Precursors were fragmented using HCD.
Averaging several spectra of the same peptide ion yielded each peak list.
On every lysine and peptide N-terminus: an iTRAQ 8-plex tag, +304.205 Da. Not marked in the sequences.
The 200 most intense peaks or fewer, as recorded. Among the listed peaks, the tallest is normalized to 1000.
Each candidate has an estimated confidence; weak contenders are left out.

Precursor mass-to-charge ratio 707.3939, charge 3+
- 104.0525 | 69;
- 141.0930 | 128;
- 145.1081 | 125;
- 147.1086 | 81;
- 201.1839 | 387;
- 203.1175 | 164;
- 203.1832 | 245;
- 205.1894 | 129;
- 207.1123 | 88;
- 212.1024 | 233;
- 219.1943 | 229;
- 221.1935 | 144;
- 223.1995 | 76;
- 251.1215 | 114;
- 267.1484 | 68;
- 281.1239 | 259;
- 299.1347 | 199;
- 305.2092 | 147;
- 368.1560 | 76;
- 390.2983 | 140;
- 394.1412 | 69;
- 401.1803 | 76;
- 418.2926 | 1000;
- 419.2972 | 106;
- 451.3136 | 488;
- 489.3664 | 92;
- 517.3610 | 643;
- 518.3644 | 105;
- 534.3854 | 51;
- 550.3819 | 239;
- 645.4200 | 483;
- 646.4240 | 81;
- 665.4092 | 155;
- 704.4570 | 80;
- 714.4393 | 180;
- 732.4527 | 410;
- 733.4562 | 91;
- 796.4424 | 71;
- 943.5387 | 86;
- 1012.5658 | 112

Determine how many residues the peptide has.
It contains 13 residues.

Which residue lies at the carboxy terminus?
Lysine (K)

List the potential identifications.
LVQSPNSFFMDVK
Reliability: 99%

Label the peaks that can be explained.
imm(M) 104.05
internal PN 212.10
internal SPN-H2O 281.12
internal SPN 299.13
intact tag 305.21
a1+ 390.30
internal FMD 394.14
b1+ 418.29
b1+ isotope 419.30
y1+ 451.31
a2+ 489.37
b2+ 517.36
b2+ isotope 518.36
y2+ 550.38
b3+ 645.42
b3+ isotope 646.42
y3+ 665.41
a4+ 704.46
b4-H2O+ 714.44
b4+ 732.45
b4+ isotope 733.46
y4+ 796.44
b6+ 943.54
b7-H2O+ 1012.57

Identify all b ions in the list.
b1, b2, b3, b4 and b6.